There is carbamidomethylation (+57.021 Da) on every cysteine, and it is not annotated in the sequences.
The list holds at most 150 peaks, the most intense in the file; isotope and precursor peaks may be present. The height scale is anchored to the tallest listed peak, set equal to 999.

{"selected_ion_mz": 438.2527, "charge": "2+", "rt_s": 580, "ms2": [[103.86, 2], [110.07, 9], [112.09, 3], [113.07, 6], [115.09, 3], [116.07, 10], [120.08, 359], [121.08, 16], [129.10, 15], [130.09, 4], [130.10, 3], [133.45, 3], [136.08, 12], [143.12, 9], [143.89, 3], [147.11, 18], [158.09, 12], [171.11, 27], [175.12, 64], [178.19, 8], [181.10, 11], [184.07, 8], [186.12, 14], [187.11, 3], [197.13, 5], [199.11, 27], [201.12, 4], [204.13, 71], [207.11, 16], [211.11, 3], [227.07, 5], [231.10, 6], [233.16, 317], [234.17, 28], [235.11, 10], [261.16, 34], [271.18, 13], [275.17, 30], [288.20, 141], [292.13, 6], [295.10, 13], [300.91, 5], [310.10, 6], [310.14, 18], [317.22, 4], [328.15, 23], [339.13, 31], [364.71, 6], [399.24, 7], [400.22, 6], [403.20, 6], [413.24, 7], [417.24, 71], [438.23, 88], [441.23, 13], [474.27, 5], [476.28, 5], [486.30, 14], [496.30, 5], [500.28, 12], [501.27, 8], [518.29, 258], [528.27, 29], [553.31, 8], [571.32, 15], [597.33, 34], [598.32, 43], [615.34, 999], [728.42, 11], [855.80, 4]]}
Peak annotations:
175.12,y1 +R
288.20,y2 +L
417.24,y3 +E
518.29,y4 +T
615.34,y5 +P
728.42,y6 +L
364.71,y6²⁺
261.16,b2 +FL
158.09,y1-NH3
271.18,y2-NH3
399.24,y3-H2O
400.22,y3-NH3
500.28,y4-H2O
501.27,y4-NH3
597.33,y5-H2O
598.32,y5-NH3
233.16,a2
171.11,int(PT-CO)
181.10,int(PT-H2O)
199.11,int(PT)
231.10,int(TE)
310.14,int(PTE-H2O)
328.15,int(PTE)
441.23,int(LPTE)
112.09,R-NH3 immonium
120.08,F immonium
121.08,F immonium isotope
234.17,a2 isotope
Candidate peptides:
1. FLPTELR [secure, 99%]
Modifications: none
Molecular formula: C41H66N10O11
Theoretical neutral mass: 874.4913 Da
Mass error: -0.5 ppm
Bond coverage: 6 of 6
Stretches of unproven order: none

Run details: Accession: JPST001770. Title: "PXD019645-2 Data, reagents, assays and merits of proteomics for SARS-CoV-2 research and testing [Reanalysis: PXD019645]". Protease: trypsin. Spectra from Orbitrap Fusion Lumos.